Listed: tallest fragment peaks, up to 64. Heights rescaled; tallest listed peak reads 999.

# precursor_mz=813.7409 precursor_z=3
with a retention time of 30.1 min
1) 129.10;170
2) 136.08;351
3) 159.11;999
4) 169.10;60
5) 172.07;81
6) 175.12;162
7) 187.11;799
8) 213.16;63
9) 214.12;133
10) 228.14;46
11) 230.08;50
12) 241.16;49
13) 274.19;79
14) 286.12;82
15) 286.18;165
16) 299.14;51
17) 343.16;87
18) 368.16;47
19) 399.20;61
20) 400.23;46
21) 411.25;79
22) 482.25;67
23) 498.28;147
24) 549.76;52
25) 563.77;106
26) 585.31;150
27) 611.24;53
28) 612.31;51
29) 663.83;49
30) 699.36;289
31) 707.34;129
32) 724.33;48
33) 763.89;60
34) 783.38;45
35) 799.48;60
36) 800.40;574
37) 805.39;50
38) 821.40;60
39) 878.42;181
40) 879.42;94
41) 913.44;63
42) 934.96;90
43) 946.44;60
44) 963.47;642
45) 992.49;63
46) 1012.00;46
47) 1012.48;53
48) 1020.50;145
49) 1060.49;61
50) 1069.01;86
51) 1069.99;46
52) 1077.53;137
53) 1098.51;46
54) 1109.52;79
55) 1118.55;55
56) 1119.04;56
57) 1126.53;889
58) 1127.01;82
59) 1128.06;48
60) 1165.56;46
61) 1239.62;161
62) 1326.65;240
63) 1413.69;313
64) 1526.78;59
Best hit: SVVNGNLNDLSSIYYTNSSHVR
Match confidence: 0.99
Could also be: none
Monoisotopic mass: 2438.1826 Da
Precursor mass error: +7.5 ppm
Explained intensity: 84%
Backbone bonds with an ion: 19 of 21
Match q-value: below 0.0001
Source protein: Anaerobic Ribonucleoside-triphosphate reductase (nrdD, Q6M0P2)
Protein's organism: Methanococcus maripaludis
Neutral mass: 2438.201 Da
Order not fixed by the main ion series: S1-V2, G5-N6
Peaks accounted for:
136.08  immonium Y
159.11  a2
169.10  b2-18
172.07  int NG
175.12  y1
187.11  b2
214.12  int VN
228.14  int NL
230.08  int ND
274.19  y2
286.12  int NGN
286.18  b3
343.16  int LND
399.20  int NGNL
411.25  y3
498.28  y4
563.77  y9^2
585.31  y5
663.83  y11^2
699.36  y6
707.34  y12^2
763.89  y13^2
783.38  y7-17
800.40  y7
821.40  y14^2
878.42  y15^2
913.44  b9
934.96  y16^2
946.44  y8-17
963.47  y8
1020.50  y18^2
1069.01  y19-17^2
1077.53  y19^2
1118.55  y20-17^2
1126.53  y9
1239.62  y10
1326.65  y11
1413.69  y12
1526.78  y13

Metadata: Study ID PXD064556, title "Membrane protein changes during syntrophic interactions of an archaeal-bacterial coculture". The study covers Nitratidesulfovibrio vulgaris str. Hildenborough and Methanococcus maripaludis S2. Sample details: material: whole cells; medium: CCMA medium, anaerobic, 37 °C; time: stationary phase. The enzyme used for digestion was trypsin. Spectra from Orbitrap Exploris 480, fragmentation method HCD.